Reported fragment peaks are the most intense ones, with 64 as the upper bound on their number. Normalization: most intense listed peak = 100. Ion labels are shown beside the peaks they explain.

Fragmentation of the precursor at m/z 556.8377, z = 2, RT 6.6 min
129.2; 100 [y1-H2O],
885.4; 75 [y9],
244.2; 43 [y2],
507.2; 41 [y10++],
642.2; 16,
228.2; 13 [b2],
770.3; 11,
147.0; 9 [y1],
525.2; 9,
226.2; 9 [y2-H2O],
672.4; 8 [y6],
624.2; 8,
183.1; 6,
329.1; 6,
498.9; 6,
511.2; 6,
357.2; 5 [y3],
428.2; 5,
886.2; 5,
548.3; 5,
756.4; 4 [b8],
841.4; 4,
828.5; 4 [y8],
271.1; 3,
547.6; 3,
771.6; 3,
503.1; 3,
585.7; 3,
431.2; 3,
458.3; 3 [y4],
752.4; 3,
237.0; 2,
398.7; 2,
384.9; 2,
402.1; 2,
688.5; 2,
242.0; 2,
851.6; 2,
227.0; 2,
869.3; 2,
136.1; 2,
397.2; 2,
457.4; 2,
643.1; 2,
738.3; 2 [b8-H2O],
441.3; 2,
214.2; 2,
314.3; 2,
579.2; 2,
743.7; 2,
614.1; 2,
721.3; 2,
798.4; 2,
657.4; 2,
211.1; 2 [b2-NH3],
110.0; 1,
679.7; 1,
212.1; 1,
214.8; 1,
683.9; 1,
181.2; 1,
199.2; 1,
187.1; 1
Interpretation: VKGGVDVTLPK
Assignment confidence: 99%
PTMs: none
Formula: C50H89N13O15
Mass error: +0.7 ppm
Explained intensity: 66%
Bond coverage: 8 of 10
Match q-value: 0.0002
Observed mass: 1111.661 Da

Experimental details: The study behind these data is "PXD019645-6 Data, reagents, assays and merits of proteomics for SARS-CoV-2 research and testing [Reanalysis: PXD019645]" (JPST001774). The protease used was trypsin. Data acquired on Orbitrap Fusion Lumos. Expect fragment mass errors of up to 0.5 m/z.